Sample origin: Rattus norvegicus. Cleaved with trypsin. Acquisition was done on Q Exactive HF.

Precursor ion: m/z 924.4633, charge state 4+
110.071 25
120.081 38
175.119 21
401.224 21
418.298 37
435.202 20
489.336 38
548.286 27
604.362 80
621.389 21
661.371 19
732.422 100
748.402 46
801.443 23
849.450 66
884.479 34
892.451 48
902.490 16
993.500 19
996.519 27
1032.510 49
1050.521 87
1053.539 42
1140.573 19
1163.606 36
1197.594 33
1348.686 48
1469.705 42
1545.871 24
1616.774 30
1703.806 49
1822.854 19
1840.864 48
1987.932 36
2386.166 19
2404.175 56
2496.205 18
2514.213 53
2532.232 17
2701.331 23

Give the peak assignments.
175.119: y1; 435.202: y3; 548.286: y4; 661.371: y5; 748.402: y6; 849.450: y7; 996.519: y8; 1053.539: y9; 1140.573: y10; 1197.594: y11; 1469.705: y15; 1616.774: y16; 1703.806: y17; 1840.864: y18; 1987.932: y19; 2404.175: y23; 2532.232: y24; 418.298: b1; 489.336: b2; 604.362: b3; 732.422: b4; 892.451: b5; 993.500: b6; 1050.521: b7; 1163.606: b8; 1348.686: b10; 1822.854: y18-H2O; 2386.166: y23-H2O; 2514.213: y24-H2O; 1032.510: b7-H2O; 110.071: immonium H; 120.081: immonium F

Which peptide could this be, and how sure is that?
[TMTpro]-LADQC[Carbamidomethyl]TGLQGFLVFHSFGGGTGSGFTSLLMER
Est. probability: 99%

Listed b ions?
b1, b2, b3, b4, b5, b6, b7, b8 and b10.

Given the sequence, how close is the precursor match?
Computed m/z 924.4634, giving -0.1 ppm error.

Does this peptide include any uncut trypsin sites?
Count: 0.